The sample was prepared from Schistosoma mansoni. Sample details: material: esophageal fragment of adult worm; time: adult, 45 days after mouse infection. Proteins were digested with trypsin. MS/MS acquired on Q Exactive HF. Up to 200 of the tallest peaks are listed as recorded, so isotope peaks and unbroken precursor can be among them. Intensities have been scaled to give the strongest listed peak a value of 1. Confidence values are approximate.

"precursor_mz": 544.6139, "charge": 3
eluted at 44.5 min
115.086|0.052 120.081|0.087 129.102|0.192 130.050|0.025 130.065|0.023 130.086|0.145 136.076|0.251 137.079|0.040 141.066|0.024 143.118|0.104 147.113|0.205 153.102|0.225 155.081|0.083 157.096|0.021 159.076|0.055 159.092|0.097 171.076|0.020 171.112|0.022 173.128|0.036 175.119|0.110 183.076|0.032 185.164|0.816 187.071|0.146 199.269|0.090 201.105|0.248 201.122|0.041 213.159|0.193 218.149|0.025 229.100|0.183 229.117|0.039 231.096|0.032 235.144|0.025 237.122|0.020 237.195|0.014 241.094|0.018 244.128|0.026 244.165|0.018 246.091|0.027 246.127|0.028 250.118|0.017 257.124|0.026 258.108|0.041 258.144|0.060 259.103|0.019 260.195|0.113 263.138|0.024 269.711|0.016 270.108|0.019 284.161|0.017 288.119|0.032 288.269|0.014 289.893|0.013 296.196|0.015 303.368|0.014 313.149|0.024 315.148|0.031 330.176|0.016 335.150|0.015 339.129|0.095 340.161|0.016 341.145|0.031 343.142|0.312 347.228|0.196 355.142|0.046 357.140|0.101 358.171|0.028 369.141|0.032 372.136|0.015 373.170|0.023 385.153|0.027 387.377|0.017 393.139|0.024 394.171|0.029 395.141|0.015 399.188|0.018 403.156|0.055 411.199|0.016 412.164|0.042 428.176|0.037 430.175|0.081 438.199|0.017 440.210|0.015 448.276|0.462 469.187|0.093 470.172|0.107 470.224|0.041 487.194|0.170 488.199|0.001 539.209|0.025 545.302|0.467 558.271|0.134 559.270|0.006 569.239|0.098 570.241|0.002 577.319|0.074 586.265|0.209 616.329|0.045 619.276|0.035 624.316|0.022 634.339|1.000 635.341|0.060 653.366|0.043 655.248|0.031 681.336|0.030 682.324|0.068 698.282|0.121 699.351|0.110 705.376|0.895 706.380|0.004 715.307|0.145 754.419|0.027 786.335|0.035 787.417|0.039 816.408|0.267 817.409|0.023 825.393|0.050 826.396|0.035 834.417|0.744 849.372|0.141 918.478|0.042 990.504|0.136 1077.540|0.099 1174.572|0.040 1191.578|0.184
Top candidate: VLPMNSGVEAGETSIK
Reliability: secure
Mods: none
Cleavages seen: 13 of 15
Order not shown by the fragments: V1-L2, P3-M4
Fragment ions: 634.339 y6 | 705.376 y7 | 185.164 a2 | 834.417 y8 | 448.276 y4 | 343.142 int(PMN) | 816.408 y8-H2O | 201.105 int(PM-CO) | 586.265 int(PMNSGV) | 147.113 y1 | 347.228 y3 | 213.159 b2 | 129.102 y1-H2O | 1191.578 y12 | 229.100 int(PM) | 487.194 int(PMNSG) | 187.071 int(GE) | 130.086 y1-NH3 | 990.504 y10 | 260.195 y2 | 699.351 b7 | 1077.540 y11 | 430.175 int(PMNS) | 577.319 y5 | 682.324 b7-NH3 | 635.341 y6 13C | 159.076 int(GE-CO) | 616.329 y6-H2O | 258.108 int(EAG) | 201.122 int(SI) | 229.117 int(VE) | 173.128 int(SI-CO) | 231.096 int(ET) | 288.119 int(GET) | 681.336 b7-H2O | 358.171 int(NSGV) | 246.091 int(MN) | 244.128 int(SGV) | 373.170 int(SGVE) | 817.409 y8-H2O 13C | 624.316 b6-H2O | 157.096 int(GV) | 270.108 int(GET-H2O) | 259.103 int(NSG) | 241.094 int(NSG-H2O) | 706.380 y7 13C | 488.199 int(PMNSG) 13C